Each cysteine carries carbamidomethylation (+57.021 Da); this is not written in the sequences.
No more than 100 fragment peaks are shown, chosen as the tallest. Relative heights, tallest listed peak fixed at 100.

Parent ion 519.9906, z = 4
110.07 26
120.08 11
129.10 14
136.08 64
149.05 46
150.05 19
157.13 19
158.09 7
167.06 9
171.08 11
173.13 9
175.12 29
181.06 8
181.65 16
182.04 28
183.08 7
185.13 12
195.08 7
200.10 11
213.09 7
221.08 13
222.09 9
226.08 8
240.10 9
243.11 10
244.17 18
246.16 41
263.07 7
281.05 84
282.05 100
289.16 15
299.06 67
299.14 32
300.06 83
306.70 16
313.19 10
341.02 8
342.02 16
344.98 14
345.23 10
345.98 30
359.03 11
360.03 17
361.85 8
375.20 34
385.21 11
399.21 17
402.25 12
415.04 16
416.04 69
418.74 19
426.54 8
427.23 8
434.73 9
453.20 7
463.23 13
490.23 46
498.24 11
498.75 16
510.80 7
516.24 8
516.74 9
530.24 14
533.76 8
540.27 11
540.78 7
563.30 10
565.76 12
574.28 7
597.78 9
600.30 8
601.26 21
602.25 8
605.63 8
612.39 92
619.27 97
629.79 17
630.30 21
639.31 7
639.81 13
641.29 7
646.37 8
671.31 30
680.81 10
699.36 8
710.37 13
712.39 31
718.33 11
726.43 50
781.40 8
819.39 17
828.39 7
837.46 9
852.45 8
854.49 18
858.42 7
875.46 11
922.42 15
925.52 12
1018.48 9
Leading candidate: DM[Oxidation]AGRFEVHAQTVEDEAR (confidence 0.99)
Formula: C85H133N27O32S
Precursor error: +0.1 ppm
Intensity explained: 25%
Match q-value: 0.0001
Neutral mass: 2075.933 Da
Order taken from the database: D1-M2, A3-V8
Marked peaks: immonium H = 110.07, immonium F = 120.08, y1-17 = 158.09, y1 = 175.12, y2 = 246.16, b2 = 263.07, y3 = 375.20, b8-17^2 = 453.20, y4 = 490.23, b9^2 = 530.24, b10^2 = 565.76, y5-18 = 601.26, y5-17 = 602.25, y16^3 = 605.63, y5 = 619.27, b11^2 = 629.79, b11^2+i = 630.30, b12-18^2 = 671.31, y6 = 718.33, y7 = 819.39, b8-64 = 858.42, b8 = 922.42, y9 = 1018.48
Looks chimeric with: LAQNPLINR, 2+, precursor 519.81. Ions: b2 = 185.13, y2 = 289.16, b3 = 313.19, y3 = 402.25, b4 = 427.23, y5 = 612.39, y6 = 726.43, y7 = 854.49, y8 = 925.52

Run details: The sample originates from Mycobacterium tuberculosis H37Rv. Digestion enzyme: trypsin. Instrument for these spectra: Orbitrap Eclipse.